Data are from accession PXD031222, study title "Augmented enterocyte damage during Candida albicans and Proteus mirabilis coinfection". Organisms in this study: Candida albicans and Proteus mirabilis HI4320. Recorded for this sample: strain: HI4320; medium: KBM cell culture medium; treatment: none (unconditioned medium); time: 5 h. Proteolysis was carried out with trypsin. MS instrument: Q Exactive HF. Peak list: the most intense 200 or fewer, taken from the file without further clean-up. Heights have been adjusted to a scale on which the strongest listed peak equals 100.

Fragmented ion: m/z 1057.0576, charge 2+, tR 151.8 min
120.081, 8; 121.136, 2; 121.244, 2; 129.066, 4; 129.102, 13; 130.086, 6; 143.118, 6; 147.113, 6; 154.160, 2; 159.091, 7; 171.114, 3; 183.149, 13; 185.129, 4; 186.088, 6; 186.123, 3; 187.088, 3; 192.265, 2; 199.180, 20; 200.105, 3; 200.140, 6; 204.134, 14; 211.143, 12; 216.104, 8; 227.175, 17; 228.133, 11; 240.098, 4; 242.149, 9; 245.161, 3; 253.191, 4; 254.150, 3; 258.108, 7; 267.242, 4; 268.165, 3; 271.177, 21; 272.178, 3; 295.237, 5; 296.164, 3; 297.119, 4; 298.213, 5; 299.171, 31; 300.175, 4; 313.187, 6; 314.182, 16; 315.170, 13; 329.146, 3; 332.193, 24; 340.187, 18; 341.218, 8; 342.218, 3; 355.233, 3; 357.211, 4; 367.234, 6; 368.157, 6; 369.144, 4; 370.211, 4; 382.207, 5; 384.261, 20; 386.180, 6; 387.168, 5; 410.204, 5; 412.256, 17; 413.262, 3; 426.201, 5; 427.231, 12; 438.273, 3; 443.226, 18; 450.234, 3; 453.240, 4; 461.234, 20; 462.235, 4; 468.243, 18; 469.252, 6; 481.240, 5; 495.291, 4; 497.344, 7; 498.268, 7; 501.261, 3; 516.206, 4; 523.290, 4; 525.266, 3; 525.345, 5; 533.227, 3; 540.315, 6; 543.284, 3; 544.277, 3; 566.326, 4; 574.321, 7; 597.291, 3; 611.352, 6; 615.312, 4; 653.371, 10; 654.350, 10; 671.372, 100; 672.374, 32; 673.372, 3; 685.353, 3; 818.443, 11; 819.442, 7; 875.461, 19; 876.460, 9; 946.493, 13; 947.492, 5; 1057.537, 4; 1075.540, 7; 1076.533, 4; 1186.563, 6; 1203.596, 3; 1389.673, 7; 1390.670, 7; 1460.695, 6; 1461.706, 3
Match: ILAGGLQAWQEAGFPLEQGK
ID confidence: 99%
Mods: none
Calculated monoisotopic mass: 2112.1004 Da
Mass error: +0.1 ppm
Cleavages seen: 18 of 19
Protein match: 3-mercaptopyruvate sulfurtransferase (sseA, B4ESW3)
Taxon: Proteus mirabilis
Order not shown by the fragments: none
Labelled peaks:
imm. F 120.081
internal AG 129.066
y1-H2O 129.102
y1-NH3 130.086
internal GL-CO 143.118
y1 147.113
imm. W 159.091
internal GL 171.114
internal PL-CO 183.149
internal LA 185.129
internal QG 186.088
y2-H2O 186.123
a2 199.180
internal QA 200.105
y2 204.134
internal PL 211.143
b2 227.175
internal GGL 228.133
internal QE-H2O 240.098
internal LQ 242.149
internal QE 258.108
b3 298.213
internal GLQ 299.171
internal GLQ M+1 300.175
internal LQA 313.187
y3-H2O 314.182
y3-NH3 315.170
internal QEA 329.146
y3 332.193
internal PLE 340.187
b4 355.233
internal GLQA 370.211
a5 384.261
internal QAW 386.180
b5 412.256
b5 M+1 413.262
y4-H2O 443.226
y4 461.234
y4 M+1 462.235
internal PLEQ 468.243
a6 497.344
internal PLEQG 525.266
b6 525.345
y5 574.321
y6-H2O 653.371
y6-NH3 654.350
y6 671.372
y6 M+1 672.374
y6 M+2 673.372
y7 818.443
y7 M+1 819.442
y8 875.461
y8 M+1 876.460
y9 946.493
y9 M+1 947.492
y10 1075.540
y10 M+1 1076.533
y11-NH3 1186.563
y11 1203.596
y12 1389.673
y12 M+1 1390.670
y13 1460.695
y13 M+1 1461.706